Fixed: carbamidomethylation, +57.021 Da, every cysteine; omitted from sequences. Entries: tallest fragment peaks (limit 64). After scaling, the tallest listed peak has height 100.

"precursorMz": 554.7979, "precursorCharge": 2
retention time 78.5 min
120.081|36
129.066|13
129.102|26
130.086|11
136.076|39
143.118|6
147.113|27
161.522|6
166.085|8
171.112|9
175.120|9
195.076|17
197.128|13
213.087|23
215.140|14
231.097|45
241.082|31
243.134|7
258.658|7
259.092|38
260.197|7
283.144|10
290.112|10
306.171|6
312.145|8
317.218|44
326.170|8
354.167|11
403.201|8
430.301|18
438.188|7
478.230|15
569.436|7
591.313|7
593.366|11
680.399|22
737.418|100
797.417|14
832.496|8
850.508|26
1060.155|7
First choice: EEIGSYLGLK, probability 98%
Modified residues: none | Theoretical neutral mass: 1107.5812 Da | Precursor mass error: +0.1 ppm | Intensity explained: 68% | Neutral mass: 1107.581 Da
Peaks accounted for:
y1-H2O: 129.10
y1-NH3: 130.09
Y immonium: 136.08
internal IG-CO: 143.12
y1: 147.11
internal IG: 171.11
internal EI-CO: 215.14
a2: 231.10
b2-H2O: 241.08
internal EI: 243.13
b2: 259.09
y2: 260.20
y3: 317.22
b3-H2O: 354.17
y4: 430.30
y5: 593.37
y6: 680.40
y7: 737.42
y8-H2O: 832.50
y8: 850.51

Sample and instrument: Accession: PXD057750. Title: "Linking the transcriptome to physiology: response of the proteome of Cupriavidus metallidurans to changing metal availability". The sample comes from Cupriavidus metallidurans CH34. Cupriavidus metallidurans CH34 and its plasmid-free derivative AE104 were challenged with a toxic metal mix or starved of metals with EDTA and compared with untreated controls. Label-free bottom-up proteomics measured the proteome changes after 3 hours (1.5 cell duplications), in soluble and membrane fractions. Conditions of this sample: medium: Tris-buffered mineral salt medium with sodium gluconate. Proteolysis was carried out with trypsin. Acquisition details: instrument Orbitrap Exploris 480, fragmentation HCD.